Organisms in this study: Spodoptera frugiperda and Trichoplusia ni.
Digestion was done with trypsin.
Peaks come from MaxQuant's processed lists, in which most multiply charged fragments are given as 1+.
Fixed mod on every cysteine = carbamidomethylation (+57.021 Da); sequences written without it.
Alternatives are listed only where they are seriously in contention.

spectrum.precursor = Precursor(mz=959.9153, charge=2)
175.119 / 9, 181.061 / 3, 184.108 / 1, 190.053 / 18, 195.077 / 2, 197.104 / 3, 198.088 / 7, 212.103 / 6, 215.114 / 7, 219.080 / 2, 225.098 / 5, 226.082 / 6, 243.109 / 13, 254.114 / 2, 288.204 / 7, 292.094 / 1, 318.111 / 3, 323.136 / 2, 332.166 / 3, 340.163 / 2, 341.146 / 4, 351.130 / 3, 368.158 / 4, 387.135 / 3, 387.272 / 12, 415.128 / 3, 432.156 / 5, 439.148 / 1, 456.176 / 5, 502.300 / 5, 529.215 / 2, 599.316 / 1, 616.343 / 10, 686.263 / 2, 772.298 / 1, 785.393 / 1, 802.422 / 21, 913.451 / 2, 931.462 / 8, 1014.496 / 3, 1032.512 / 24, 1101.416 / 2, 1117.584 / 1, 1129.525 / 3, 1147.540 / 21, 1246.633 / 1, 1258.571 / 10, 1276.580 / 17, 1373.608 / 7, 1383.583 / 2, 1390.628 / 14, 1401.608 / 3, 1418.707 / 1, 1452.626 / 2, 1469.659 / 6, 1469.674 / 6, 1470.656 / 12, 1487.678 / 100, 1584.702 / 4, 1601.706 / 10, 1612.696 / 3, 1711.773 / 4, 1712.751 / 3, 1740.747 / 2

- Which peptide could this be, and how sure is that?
  [+42.0106]-M[+15.9949]QNPNEDTEWNDVLR
Match probability: 99%

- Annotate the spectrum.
  175.119,y1
288.204,y2
387.272,y3
502.300,y4
616.343,y5
802.422,y6
931.462,y7
1032.512,y8
1147.540,y9
1276.580,y10
1390.628,y11
1487.678,y12
190.053,b1
318.111,b2
432.156,b3
772.298,b6
599.316,y5-NH3
785.393,y6-NH3
913.451,y7-H2O
1014.496,y8-H2O
1129.525,y9-H2O
1258.571,y10-H2O
1373.608,y11-NH3
1469.659,y12-H2O
1470.656,y12-NH3
1584.702,y13-NH3
1711.773,y14-H2O
1712.751,y14-NH3
254.114,b2-CH4SO
368.158,b3-CH4SO
415.128,b3-NH3
184.108,internal NP-CO
212.103,internal NP
215.114,internal QN-CO
243.109,internal QN
323.136,internal PNE-H2O
340.163,internal QNP
341.146,internal PNE
456.176,internal PNED
686.263,internal PNEDTE

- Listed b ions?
  b1, b2, b3 and b6.

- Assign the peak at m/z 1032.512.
  Identity of m/z 1032.512: y8 - the last 8 residues (TEWNDVLR), charge 1+.

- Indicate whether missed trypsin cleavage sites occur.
  None.